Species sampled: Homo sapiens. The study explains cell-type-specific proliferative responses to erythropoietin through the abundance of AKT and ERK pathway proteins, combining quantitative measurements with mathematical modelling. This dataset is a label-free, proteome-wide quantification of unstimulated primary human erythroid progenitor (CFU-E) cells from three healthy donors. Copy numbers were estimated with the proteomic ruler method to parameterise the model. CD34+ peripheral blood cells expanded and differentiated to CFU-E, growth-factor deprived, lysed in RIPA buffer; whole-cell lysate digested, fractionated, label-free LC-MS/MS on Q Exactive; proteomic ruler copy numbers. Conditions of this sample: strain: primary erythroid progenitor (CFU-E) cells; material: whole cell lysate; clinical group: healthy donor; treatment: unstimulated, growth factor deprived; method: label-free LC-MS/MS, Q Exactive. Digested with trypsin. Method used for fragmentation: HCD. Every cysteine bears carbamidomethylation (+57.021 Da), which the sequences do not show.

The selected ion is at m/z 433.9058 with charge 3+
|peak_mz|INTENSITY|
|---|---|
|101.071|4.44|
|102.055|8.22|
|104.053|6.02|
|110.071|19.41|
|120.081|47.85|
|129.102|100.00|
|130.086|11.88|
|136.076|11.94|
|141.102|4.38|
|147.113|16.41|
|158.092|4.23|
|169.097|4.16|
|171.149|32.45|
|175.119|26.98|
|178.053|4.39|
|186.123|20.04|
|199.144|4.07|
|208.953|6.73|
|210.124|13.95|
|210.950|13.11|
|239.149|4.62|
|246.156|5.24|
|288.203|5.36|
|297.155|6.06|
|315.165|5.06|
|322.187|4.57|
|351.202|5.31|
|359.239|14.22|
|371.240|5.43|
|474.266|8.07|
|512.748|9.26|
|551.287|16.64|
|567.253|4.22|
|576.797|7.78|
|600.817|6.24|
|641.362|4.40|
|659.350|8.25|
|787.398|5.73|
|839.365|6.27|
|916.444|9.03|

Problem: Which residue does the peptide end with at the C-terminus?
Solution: R, that is, arginine.

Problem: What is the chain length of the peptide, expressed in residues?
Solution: Residue count: 12.

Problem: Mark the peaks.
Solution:
- 175.12: y1 +R
- 246.16: y2 +A
- 359.24: y3 +L
- 474.27: y4 +N[Deamidated]
- 659.35: y6 +GQ
- 787.40: y7 +Q
- 916.44: y8 +E
- 551.29: y10²⁺ +GK
- 600.82: y11²⁺ +V
- 199.14: b2 +VV
- 641.36: b6
- 158.09: y1-NH3
- 171.15: a2
- 297.16: int. GKE-H2O
- 315.17: int. GKE
- 101.07: immonium Q
- 102.06: immonium E

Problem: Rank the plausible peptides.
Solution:
1) VVGKEQGQN[Deamidated]LAR, secure

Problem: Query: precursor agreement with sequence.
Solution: The deviation from the calculated m/z of 433.9054 is +1.0 ppm.